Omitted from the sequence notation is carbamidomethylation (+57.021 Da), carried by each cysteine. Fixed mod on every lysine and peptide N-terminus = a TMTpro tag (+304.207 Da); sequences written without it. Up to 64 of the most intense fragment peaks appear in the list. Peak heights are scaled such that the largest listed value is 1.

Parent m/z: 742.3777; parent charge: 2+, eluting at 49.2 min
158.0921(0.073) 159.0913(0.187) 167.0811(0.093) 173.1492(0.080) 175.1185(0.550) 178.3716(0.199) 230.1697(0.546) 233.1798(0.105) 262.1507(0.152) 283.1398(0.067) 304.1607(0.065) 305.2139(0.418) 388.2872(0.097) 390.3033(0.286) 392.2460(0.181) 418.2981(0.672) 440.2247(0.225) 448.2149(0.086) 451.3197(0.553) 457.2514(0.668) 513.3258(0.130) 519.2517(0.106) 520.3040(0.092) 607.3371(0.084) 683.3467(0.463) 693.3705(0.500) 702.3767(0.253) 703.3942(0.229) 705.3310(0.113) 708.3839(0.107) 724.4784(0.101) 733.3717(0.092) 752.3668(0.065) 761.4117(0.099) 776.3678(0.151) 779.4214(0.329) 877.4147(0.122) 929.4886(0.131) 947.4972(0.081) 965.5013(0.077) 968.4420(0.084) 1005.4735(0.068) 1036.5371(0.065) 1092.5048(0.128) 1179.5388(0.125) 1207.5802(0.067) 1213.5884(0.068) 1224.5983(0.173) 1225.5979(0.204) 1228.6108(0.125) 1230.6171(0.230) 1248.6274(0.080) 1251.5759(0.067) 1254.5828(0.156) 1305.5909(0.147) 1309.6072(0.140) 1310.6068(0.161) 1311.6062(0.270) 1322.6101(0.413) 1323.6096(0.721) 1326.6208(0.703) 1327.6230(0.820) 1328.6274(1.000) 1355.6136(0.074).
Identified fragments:
| m/z | ion |
|---|---|
| 175.12 | y1+ +R |
| 304.16 | y2+ +E |
| 448.21 | y4+ +GS |
| 519.25 | y5+ +A |
| 705.33 | y6+ +W |
| 776.37 | y7+ +A |
| 877.41 | y8+ +T |
| 1005.47 | y9+ +Q |
| 1092.50 | y10+ +S |
| 392.25 | b1+ +S |
| 607.34 | b3+ +SQ |
| 708.38 | b4+ +T |
| 779.42 | b5+ +A |
| 965.50 | b6+ +W |
| 1036.54 | b7+ +A |
| 158.09 | y1-NH3+ |
| 761.41 | b5-H2O+ |
| 947.50 | b6-H2O+ |
| 733.37 | parent-H2O++ |
| 159.09 | immonium W |
| 305.21 | whole tag |
Candidates:
1) SSQTAWAGSER - 0.99
Chemical formula: C56[13C]7H99N17[15N]2O22; Calculated mass: 1482.7388 Da; Matched intensity: 22%; Backbone bonds with an ion: 9 of 10; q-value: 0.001; Source protein: Eukaryotic translation initiation factor 2 subunit 2 (Eif2s2, Q99L45); Residues: 160-170; Peptide ends: one end was not made by the enzyme

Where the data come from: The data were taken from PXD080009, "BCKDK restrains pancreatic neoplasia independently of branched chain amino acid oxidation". Origin (species): Mus musculus. Pancreas ground under liquid nitrogen, lysed with SDC, S-trap tryptic digestion, TMTpro 16-plex labelling, Fe-NTA phosphopeptide enrichment, nanoLC Orbitrap Fusion Lumos with FAIMS, DDA hrMS2. Recorded for this sample: material: pancreas tissue; extract: phosphopeptide enrichment (Fe-NTA). Cleaved with trypsin. Precursors were fragmented using HCD; instrument: Orbitrap Fusion Lumos.